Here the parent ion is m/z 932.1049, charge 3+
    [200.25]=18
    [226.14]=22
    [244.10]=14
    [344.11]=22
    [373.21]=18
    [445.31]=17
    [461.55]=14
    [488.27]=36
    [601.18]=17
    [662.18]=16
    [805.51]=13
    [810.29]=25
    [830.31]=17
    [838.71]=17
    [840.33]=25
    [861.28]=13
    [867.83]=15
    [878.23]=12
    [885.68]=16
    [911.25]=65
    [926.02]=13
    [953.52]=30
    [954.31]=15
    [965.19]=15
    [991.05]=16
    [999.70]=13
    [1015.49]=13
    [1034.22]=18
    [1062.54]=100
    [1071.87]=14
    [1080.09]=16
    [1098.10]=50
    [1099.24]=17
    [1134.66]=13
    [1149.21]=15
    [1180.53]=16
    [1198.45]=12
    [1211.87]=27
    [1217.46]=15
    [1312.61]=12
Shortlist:
1. [Carbamyl]-TVEDLAGC[Carbamidomethyl]ATDDLVGYTEGRGPEAVR	40%
Neutral mass: 2793.293 Da
Marked peaks:
    [200.25]=18 "unknown"
    [226.14]=22 "b2-18"
    [244.10]=14 "b2"
    [344.11]=22 "unknown"
    [373.21]=18 "b3"
    [445.31]=17 "unknown"
    [461.55]=14 "unknown"
    [488.27]=36 "b4"
    [601.18]=17 "b5"
    [662.18]=16 "unknown"
    [805.51]=13 "unknown"
    [810.29]=25 "y15(2+)"
    [830.31]=17 "unknown"
    [838.71]=17 "unknown"
    [840.33]=25 "unknown"
    [861.28]=13 "unknown"
    [867.83]=15 "y16(2+)"
    [878.23]=12 "unknown"
    [885.68]=16 "unknown"
    [911.25]=65 "unknown"
    [926.02]=13 "unknown"
    [953.52]=30 "y18(2+) or y9-17"
    [954.31]=15 "unknown"
    [965.19]=15 "unknown"
    [991.05]=16 "unknown"
    [999.70]=13 "unknown"
    [1015.49]=13 "unknown"
    [1034.22]=18 "unknown"
    [1062.54]=100 "unknown"
    [1071.87]=14 "unknown"
    [1080.09]=16 "unknown"
    [1098.10]=50 "unknown"
    [1099.24]=17 "unknown"
    [1134.66]=13 "unknown"
    [1149.21]=15 "unknown"
    [1180.53]=16 "unknown"
    [1198.45]=12 "unknown"
    [1211.87]=27 "y23(2+)"
    [1217.46]=15 "unknown"
    [1312.61]=12 "unknown"

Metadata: The sample under study is from Methylorubrum extorquens PA1. Protease used: trypsin. Fragment spectra were generated by HCD and measured on Orbitrap Fusion. Fragment tolerance: 0.5 m/z.